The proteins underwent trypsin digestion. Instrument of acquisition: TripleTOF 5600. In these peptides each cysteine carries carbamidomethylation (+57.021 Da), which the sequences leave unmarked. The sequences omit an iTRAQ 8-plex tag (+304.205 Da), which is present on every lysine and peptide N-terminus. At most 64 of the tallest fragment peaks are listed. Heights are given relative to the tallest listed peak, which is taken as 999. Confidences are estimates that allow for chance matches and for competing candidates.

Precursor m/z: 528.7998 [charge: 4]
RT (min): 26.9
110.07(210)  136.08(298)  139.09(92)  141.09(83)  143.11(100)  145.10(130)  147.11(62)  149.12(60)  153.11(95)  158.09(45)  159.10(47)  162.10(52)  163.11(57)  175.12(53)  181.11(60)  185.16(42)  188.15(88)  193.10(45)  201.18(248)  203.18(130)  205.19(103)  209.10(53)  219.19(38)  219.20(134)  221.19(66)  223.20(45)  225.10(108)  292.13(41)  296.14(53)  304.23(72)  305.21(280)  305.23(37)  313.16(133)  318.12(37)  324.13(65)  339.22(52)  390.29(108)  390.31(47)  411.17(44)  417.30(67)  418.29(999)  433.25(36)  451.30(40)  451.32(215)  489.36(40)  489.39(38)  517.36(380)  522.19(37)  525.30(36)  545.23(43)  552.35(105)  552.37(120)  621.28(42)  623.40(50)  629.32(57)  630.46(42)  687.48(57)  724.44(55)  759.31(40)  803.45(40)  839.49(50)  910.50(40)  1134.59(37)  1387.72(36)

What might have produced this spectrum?
IVIGYQSHADTATK
Chance of being right: 0.99
Close rivals: none in contention

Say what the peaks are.
110.07 H immonium, 136.08 Y immonium, 209.10 internal HA, 324.13 internal HAD, 411.17 internal SHAD, 418.29 b1, 451.32 y1, 489.36 a2, 517.36 b2, 552.37 y2, 623.40 y3, 630.46 b3, 687.48 b4, 724.44 y4, 839.49 y5, 910.50 y6, 1134.59 y8

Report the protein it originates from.
Eukaryotic translation initiation factor 4E (EIF4E, A0ABI8A062), residues 234 to 247.

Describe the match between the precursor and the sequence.
Expected m/z 528.8032; deviation -6.4 ppm.